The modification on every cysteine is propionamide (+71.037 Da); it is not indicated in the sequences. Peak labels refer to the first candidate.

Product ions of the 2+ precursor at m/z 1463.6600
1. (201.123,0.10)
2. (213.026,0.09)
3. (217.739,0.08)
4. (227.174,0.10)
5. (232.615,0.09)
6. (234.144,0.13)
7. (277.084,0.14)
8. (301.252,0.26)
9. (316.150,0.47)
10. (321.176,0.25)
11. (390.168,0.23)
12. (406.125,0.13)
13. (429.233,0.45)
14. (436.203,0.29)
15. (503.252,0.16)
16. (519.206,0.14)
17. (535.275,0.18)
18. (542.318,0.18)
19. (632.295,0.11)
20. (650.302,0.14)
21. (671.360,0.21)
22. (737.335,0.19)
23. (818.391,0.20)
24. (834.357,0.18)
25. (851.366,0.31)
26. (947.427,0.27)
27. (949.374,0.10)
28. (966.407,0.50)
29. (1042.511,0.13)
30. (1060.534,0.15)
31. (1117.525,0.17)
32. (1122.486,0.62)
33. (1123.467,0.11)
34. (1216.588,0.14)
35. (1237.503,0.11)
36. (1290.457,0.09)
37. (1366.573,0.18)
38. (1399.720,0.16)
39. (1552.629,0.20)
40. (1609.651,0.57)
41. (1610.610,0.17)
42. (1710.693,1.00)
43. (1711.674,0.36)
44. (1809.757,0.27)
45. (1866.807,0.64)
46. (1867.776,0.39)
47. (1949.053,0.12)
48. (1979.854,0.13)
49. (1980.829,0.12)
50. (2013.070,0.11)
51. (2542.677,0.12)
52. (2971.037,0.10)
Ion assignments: 234.144 = y2 +SK | 321.176 = y3 +S | 436.203 = y4 +D | 535.275 = y5 +V | 650.302 = y6 +D | 737.335 = y7 +S | 851.366 = y8 +N | 966.407 = y9 +D | 1122.486 = y11 +GV | 1237.503 = y12 +D | 1366.573 = y13 +E | 1552.629 = y15 +GE | 1609.651 = y16 +G | 1710.693 = y17 +T | 1809.757 = y18 +V | 1866.807 = y19 +G | 1979.854 = y20 +L | 316.150 = b3 +SDI | 429.233 = b4 +L | 542.318 = b5 +L | 671.360 = b6 +E | 818.391 = b7 +M[+15.9949] | 947.427 = b8 +E | 1060.534 = b9 +L | 1117.525 = b10 +G | 632.295 = y6-18 | 834.357 = y8-17 | 949.374 = y9-17 | 1042.511 = b9-18 | 201.123 = internal VT | 227.174 = internal IL | 277.084 = internal EM[+15.9949] | 390.168 = internal LEM[+15.9949] | 406.125 = internal EM[+15.9949]E | 503.252 = internal LLEM[+15.9949]
Shortlist: {"SDILLEM[+15.9949]ELGVTGGEEDGVDNSDVDSSK": 0.99}
PTMs: oxidation on M7 | Elemental formula: C118H192N30O54S | Calculated mass: 2925.2921 Da | Precursor error: +4.6 ppm | Matched intensity: 78% | Backbone bonds with an ion: 22 of 27 | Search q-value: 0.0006 | Order not shown by the fragments: S1-I3, G14-E15, G18-V19, S27-K28

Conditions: Viral lysates: SDS lysis, SDS-PAGE and in-gel trypsin digestion, 60 min gradient. Cells: SDS lysis, bead beating and sonication, S-Trap in-solution trypsin digestion, 120 min gradient. Nano-LC-MS/MS on Q Exactive Plus or HF, positive mode, data-dependent HCD. The sample: method: Q Exactive HF. The protease used was trypsin. The experiment used HCD for fragmentation.